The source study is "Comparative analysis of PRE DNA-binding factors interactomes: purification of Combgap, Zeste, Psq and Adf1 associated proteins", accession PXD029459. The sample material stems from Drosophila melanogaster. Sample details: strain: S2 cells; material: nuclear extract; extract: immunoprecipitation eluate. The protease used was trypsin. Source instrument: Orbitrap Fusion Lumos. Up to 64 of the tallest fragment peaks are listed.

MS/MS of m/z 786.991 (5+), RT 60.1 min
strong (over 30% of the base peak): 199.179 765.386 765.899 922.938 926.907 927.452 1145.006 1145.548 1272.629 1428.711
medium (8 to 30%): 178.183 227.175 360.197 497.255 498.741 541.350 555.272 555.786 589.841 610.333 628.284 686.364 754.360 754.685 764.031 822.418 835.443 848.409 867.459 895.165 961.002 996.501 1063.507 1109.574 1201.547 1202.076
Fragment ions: y_3 360.197, y_4 497.255, y_5 610.333, y_7 867.459, y_8 996.501, y_8++ 498.741, y_9 1109.574, y_10 1272.629, y_11++ 686.364, y_12 1428.711, y_13++ 765.386, b_2 227.175, b_17++ 1063.507, b_28+++ 1145.548, a_2 199.179
Suggested sequence: LIQTC(cam)ENKPYNHYHLVDYLTGVYLEEQLHGQR (confidence 90%)
PTMs: carbamidomethylation on C5
Chemical formula: C176H264N48O53S
Monoisotopic mass: 3929.9159 Da
Backbone bonds with an ion: 12 of 31
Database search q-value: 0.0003